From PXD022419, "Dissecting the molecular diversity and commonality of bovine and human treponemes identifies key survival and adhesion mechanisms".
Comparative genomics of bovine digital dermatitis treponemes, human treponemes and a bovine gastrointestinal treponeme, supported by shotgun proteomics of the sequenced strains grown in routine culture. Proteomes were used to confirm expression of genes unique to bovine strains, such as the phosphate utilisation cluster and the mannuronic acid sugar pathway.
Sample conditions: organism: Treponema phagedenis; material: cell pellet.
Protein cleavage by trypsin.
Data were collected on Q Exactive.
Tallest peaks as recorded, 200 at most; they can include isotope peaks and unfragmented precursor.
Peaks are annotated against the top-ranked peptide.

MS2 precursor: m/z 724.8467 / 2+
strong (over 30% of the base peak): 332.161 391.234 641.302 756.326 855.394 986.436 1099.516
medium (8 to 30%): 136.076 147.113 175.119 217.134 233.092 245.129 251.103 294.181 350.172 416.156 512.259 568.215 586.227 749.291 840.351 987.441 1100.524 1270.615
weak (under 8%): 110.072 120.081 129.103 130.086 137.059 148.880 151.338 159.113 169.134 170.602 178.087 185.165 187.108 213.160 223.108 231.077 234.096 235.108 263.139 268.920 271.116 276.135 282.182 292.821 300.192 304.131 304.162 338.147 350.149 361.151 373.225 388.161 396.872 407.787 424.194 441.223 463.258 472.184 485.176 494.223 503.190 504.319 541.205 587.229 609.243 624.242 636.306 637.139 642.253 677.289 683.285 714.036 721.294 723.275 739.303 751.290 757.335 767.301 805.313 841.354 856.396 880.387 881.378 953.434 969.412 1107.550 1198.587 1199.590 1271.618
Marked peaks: 110.072 [imm. H]; 136.076 [imm. Y]; 159.113 [int SV-CO]; 175.119 [y1+]; 185.165 [int VI-CO]; 187.108 [int SV]; 213.160 [int VI]; 223.108 [a2+]; 233.092 [b2-H2O+]; 234.096 [b2-H2O+ M+1]; 251.103 [b2+]; 282.182 [int SVI-H2O]; 300.192 [int SVI]; 304.162 [y2+]; 332.161 [b3-H2O+]; 338.147 [int EAH]; 350.172 [b3+]; 424.194 [y3-NH3+]; 441.223 [y3+]; 463.258 [b4+]; 512.259 [y4+]; 641.302 [y5+]; 739.303 [y6-NH3+]; 756.326 [y6+]; 757.335 [y6+ M+1]; 855.394 [y7+]; 856.396 [y7+ M+1]; 969.412 [y8-NH3+]; 986.436 [y8+]; 987.441 [y8+ M+1]; 1099.516 [y9+]; 1100.524 [y9+ M+1]; 1198.587 [y10+]; 1199.590 [y10+ M+1]
Candidate: YSVIMVDEAHER
Assignment confidence: very strong
Theoretical neutral mass: 1447.6766 Da
Mass error: +1.6 ppm
Intensity explained: 58%
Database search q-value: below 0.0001